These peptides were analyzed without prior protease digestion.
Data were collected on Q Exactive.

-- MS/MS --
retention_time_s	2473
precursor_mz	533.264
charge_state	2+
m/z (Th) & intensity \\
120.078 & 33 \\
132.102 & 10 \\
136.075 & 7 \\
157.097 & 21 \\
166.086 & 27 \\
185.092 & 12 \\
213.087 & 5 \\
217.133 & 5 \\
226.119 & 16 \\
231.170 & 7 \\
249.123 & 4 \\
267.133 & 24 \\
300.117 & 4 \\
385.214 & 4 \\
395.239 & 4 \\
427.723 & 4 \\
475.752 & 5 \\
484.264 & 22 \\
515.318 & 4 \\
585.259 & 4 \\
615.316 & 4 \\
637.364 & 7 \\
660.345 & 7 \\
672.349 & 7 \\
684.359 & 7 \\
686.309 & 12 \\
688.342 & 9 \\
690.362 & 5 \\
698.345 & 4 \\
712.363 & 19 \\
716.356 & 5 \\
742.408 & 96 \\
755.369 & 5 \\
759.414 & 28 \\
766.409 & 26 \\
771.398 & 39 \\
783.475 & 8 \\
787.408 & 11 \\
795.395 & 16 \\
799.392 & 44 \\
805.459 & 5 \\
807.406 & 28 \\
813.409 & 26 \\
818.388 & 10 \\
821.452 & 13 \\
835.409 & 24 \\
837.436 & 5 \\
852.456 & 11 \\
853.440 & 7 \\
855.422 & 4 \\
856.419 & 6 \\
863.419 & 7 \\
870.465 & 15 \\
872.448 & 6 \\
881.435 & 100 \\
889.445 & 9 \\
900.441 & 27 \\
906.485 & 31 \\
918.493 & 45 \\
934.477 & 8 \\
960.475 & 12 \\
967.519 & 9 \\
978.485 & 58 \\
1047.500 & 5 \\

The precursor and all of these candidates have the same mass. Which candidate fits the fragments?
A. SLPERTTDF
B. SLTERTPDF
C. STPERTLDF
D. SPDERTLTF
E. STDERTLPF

Candidate D, SPDERTLTF. The b and y ion matches total 4 for A, 3 for B, 3 for C, 12 for D and 3 for E.

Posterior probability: 0.99
Identified fragments: 120.078: immonium F; 157.097: a2; 166.086: y1; 185.092: b2; 213.087: internal-PD; 249.123: y2-H2O; 267.133: y2; 300.117: b3; 585.259: b5; 637.364: y5; 686.309: b6; 712.363: internal-PDERTL; 766.409: y6; 771.398: a7; 799.392: b7; 863.419: y7-H2O; 872.448: a8; 881.435: y7; 900.441: b8; 960.475: y8-H2O; 978.485: y8
Further peaks fit a co-eluting peptide: FPNKQGYVL/2 at m/z 533.29, with 132.102: y1; 231.170: y2; 672.349: b6; 821.452: y7; 835.409: b7; 934.477: b8